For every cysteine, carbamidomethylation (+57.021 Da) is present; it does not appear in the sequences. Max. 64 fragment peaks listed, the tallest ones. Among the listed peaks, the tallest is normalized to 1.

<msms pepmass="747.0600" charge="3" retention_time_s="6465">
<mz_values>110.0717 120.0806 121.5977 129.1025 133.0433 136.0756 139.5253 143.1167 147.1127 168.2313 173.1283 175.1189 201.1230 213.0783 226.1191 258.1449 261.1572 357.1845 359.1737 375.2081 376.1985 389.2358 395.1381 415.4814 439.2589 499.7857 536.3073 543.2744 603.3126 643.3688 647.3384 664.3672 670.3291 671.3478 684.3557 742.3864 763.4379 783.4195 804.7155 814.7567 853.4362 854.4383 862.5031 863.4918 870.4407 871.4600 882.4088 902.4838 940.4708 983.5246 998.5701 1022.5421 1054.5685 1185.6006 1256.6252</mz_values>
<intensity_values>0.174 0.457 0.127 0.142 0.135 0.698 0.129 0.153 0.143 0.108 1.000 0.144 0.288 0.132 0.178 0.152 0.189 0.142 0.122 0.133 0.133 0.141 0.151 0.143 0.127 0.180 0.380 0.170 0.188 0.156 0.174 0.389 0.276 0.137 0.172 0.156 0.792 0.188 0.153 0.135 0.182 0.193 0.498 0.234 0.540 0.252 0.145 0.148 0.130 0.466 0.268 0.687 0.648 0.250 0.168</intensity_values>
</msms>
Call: SLSVFHAQLAYCVVQFLEK - 99%
Chemical formula: C104H159N25O28S
Intensity explained: 67%
Backbone bonds with an ion: 14 of 18
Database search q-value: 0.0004
Species: Rattus norvegicus
Assignments: 147.11 -> y1, 389.24 -> y3, 536.31 -> y4, 664.37 -> y5, 763.44 -> y6, 862.50 -> y7, 1022.54 -> y8, 1185.60 -> y9, 1256.63 -> y10, 853.44 -> y14++, 201.12 -> b2, 671.35 -> b6, 742.39 -> b7, 870.44 -> b8, 983.52 -> b9, 1054.57 -> b10, 129.10 -> y1-H2O, 258.14 -> y2-H2O, 647.34 -> y5-NH3, 173.13 -> a2, 261.16 -> int FL, 359.17 -> int CVV, 395.14 -> int AYC, 110.07 -> immonium H, 120.08 -> immonium F, 133.04 -> immonium C(cam), 136.08 -> immonium Y

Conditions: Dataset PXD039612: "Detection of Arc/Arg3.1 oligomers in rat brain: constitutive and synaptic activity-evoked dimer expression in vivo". Origin (species): Rattus norvegicus. Proteolysis: trypsin. Spectra were acquired by HCD fragmentation; the instrument was Orbitrap Exploris 480.